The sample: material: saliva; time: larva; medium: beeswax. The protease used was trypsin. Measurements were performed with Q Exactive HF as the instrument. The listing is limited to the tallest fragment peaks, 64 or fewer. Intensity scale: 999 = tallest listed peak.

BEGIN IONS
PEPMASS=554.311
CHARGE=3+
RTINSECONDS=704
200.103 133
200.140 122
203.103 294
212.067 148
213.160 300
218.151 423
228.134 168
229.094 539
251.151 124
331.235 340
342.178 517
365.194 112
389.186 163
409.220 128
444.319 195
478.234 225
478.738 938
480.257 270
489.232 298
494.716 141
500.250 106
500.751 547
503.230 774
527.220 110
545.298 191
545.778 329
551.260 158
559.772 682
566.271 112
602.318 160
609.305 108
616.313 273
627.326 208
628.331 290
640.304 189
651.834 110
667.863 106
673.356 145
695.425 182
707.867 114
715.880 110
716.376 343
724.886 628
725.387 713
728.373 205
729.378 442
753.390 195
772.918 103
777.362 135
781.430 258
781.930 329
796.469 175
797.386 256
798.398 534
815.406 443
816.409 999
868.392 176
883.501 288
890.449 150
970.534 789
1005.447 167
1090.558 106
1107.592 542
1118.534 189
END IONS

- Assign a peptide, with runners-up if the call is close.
    VINNLHSSTGGHLIAK - 99%

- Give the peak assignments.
  970.534 y(10)+ | 725.387 y(14)++ M+1 | 724.886 y(14)++ | 1107.592 y(11)+ | 342.178 INN internal | 218.151 y(2)+ | 716.376 y(14)-NH3++ | 331.235 y(3)+ | 781.930 y(15)++ M+1 | 213.160 b(2)+ | 883.501 y(9)+ | 781.430 y(15)++ | 444.319 y(4)+ | 545.298 y(11)-H2O++ | 695.425 y(7)+ | 796.469 y(8)+ | 200.140 y(2)-H2O+ | 365.194 NLH internal | 715.880 y(14)-H2O++ | 609.305 b(12)++ | 1090.558 y(11)-NH3+ | 667.863 y(13)++ | 772.918 y(15)-NH3++

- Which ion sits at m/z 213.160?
  Identity of m/z 213.160: b(2)+ - the first 2 residues (VI), charge 1+.

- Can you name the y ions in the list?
  y2, y3, y4, y7, y8, y9, y10, y11, y13, y14 and y15.

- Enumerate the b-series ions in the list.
  b2 and b12.